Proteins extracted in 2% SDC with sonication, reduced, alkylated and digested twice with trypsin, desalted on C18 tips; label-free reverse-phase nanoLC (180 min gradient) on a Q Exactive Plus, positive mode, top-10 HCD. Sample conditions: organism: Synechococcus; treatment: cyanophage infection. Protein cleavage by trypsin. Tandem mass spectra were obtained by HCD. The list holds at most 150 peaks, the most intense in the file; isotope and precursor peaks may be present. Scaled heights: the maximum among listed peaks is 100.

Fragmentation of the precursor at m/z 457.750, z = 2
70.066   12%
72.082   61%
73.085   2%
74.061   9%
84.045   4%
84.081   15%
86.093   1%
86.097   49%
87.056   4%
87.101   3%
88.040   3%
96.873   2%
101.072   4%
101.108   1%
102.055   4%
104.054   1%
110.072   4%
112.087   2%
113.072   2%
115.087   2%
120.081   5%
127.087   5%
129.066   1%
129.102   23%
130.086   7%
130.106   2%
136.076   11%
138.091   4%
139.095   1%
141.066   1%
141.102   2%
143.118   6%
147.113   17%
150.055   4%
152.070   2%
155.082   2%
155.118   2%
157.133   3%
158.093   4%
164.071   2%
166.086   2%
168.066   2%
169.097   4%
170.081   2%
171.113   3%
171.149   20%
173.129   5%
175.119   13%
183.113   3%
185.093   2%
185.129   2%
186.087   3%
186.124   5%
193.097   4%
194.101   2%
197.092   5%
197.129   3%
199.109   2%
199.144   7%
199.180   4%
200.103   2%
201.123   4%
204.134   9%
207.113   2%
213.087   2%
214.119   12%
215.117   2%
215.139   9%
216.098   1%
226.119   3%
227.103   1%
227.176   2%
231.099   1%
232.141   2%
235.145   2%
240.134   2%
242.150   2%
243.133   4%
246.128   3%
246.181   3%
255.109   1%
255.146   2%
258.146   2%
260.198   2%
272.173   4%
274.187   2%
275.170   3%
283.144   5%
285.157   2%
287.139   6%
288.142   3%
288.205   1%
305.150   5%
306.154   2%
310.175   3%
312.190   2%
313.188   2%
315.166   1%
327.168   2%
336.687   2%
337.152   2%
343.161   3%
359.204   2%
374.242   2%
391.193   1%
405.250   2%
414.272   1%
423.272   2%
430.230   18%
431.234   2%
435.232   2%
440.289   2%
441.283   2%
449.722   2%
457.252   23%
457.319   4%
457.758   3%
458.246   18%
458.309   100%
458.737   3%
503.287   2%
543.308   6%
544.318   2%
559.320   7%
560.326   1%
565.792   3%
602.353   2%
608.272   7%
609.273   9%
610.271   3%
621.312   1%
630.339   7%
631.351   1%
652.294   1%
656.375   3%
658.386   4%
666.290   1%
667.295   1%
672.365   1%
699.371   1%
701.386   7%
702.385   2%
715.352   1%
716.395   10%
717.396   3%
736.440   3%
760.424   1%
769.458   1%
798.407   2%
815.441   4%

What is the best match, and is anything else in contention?
1. VNASLPEGK, probability 99%

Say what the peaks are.
70.066 imm(P) | 72.082 imm(V) | 73.085 imm(V) iso1 | 84.045 imm(E-H2O) | 84.081 imm(K-NH3) | 86.097 imm(L/I) | 87.056 imm(N) | 87.101 imm(L/I) iso1 | 101.108 imm(K) | 102.055 imm(E) | 129.102 y(1)-H2O | 130.086 y(1)-NH3 | 130.106 y(1)-H2O iso1 | 147.113 y(1) | 186.124 a(2) | 197.092 b(2)-NH3 | 204.134 y(2) | 214.119 b(2) | 285.157 b(3) | 315.166 y(3)-H2O | 430.230 y(4) | 431.234 y(4) iso1 | 543.308 y(5) | 630.339 y(6) | 701.386 y(7) | 702.385 y(7) iso1 | 798.407 y(8)-NH3

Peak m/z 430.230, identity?
m/z 430.230, ion y(4), the last 4 residues (PEGK), charge 1+.

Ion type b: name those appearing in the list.
b2 and b3.